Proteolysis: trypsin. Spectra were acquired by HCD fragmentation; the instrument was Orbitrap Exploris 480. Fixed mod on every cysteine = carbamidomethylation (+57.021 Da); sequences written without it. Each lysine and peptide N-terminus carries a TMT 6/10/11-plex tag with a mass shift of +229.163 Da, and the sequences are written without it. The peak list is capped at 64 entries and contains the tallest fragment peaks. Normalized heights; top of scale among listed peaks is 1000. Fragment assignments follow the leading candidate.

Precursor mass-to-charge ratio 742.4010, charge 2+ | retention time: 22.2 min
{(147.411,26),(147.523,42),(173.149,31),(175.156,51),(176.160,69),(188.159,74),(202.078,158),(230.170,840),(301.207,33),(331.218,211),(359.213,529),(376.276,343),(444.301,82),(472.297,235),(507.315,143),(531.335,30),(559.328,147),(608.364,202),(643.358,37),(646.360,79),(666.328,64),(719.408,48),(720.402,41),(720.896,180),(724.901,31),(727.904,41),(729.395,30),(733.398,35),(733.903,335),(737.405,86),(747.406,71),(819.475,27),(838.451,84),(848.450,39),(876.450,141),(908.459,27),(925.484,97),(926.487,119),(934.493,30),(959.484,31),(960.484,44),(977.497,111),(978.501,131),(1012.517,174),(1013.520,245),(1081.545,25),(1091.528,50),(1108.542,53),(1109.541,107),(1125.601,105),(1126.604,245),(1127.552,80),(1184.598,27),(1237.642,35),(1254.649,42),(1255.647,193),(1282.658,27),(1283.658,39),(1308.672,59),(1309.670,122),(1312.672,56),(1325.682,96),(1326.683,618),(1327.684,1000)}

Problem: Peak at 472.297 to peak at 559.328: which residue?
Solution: Gap: 87.031 | Match: serine (S) | Residue mass: 87.032

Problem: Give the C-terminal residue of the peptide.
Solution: The residue is lysine (K).

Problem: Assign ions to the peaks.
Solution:
mz,ion
376.28,y1 +K
507.32,y2 +M
608.36,y3 +T
737.41,y4 +E
838.45,y5 +T
925.48,y6 +S
1012.52,y7 +S
1125.60,y8 +L
359.21,b1 +E
472.30,b2 +L
559.33,b3 +S
646.36,b4 +S
747.41,b5 +T
876.45,b6 +E
977.50,b7 +T
1108.54,b8 +M
908.46,y6-NH3
729.40,b5-H2O
959.48,b7-H2O
331.22,a1
444.30,a2
531.34,a3
719.41,a5
848.45,a6
733.40,precursor-H2O++
230.17,tag ion
978.50,b7 13C

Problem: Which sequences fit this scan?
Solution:
* ELSSTETMK - 90%

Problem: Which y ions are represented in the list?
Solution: y1, y2, y3, y4, y5, y6, y7 and y8.